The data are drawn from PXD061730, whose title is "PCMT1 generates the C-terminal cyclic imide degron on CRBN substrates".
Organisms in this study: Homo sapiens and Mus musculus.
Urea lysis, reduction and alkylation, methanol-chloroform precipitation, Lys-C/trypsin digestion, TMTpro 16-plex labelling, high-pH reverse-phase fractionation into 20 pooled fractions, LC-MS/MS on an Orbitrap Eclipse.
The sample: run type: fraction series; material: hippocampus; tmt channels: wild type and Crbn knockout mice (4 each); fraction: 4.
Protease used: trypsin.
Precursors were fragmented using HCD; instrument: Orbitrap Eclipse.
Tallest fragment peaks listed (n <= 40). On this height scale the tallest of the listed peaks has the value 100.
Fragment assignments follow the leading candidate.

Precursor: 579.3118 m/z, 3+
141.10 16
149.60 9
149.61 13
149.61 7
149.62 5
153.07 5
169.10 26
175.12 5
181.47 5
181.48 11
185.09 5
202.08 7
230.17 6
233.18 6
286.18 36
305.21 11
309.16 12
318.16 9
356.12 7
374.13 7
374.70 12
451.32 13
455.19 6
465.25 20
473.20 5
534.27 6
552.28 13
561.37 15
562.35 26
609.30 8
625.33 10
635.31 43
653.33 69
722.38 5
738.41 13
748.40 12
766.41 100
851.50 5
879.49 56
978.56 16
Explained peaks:
141.10	internal PA-CO
169.10	internal PA
185.09	internal SP
202.08	internal NS
286.18	y3
305.21	tag ion
374.13	internal GDNS
465.25	b1
534.27	b2-H2O
552.28	b2
625.33	a3
635.31	b3-H2O
653.33	b3
738.41	a4
748.40	b4-H2O
766.41	b4
851.50	a5
879.49	b5
978.56	b6
Proposed sequence: (+304.21)-C(+57.02)STLLVVGDNSPAV
Assignment confidence: 99%
PTMs: a TMTpro tag on the N-terminus and carbamidomethylation on C1
Molecular formula: C68[13C]7H127N17[15N]2O25S
Intensity explained: 71%
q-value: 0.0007
Specificity: one end was not made by the enzyme
Order taken from the database: V7-S11, P12-V14